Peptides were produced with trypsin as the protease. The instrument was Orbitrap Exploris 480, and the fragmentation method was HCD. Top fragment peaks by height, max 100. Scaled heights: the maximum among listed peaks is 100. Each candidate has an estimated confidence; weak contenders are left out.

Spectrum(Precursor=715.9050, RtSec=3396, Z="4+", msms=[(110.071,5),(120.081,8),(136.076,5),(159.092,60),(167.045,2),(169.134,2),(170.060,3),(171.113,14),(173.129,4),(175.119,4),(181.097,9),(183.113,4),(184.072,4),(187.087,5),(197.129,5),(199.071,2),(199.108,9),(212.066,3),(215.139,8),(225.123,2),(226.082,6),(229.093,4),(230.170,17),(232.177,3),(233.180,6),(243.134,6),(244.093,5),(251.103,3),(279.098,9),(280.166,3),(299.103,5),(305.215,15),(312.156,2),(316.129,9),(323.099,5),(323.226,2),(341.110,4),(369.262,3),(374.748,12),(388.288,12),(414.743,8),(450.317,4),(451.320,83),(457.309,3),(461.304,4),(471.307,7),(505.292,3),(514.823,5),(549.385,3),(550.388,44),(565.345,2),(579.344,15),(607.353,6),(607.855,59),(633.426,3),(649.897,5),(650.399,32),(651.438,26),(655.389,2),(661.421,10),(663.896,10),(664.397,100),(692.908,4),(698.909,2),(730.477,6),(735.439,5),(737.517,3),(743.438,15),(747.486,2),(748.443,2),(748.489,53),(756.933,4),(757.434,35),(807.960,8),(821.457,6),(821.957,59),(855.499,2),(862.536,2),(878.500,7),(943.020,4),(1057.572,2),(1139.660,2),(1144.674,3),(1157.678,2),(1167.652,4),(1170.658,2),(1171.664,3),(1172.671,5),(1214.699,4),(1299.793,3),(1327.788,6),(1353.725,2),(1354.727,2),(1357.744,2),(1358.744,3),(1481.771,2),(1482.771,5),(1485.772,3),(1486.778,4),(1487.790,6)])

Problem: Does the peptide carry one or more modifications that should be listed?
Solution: Yes, the peptide bears a TMTpro tag on the N-terminus, a TMTpro tag on K1 and a TMTpro tag on K17.

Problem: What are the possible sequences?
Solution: (tmtpro)-K(tmtpro)GFSEGLWEIENNPTVK(tmtpro)
Confidence in the match: secure
Alternative assignments: nothing close

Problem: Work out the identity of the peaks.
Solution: 120.081 = F immonium; 159.092 = W immonium; 171.113 = GL internal; 181.097 = PT-H2O internal; 199.108 = PT internal; 215.139 = EI-CO internal; 225.123 = EI-H2O internal; 226.082 = EN-H2O internal; 229.093 = NN internal; 243.134 = EI internal; 244.093 = EN internal; 305.215 = whole tag; 316.129 = WE internal; 369.262 = b1++; 374.748 = y4++; 451.320 = y1; 471.307 = b3++; 514.823 = b4++; 550.388 = y2; 579.344 = b5++; 607.855 = b6++; 633.426 = y3-H2O; 651.438 = y3; 655.389 = b7-H2O++; 664.397 = b7++; 730.477 = y4-H2O; 737.517 = b1; 748.489 = y4; 757.434 = b8++; 821.957 = b9++; 862.536 = y5; 878.500 = b10++; 943.020 = b11++; 1139.660 = b5-H2O; 1157.678 = b5; 1214.699 = b6; 1299.793 = a7; 1327.788 = b7

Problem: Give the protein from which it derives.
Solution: Hepatoma-derived growth factor (HDGF, P51858), residues 80 to 96.

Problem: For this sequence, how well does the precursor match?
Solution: With a calculated m/z of 715.9061, the error comes to -1.5 ppm.

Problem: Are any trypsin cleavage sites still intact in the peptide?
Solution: The peptide has 1, after K1.

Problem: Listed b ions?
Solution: b1, b3, b4, b5, b6, b7, b8, b9, b10 and b11.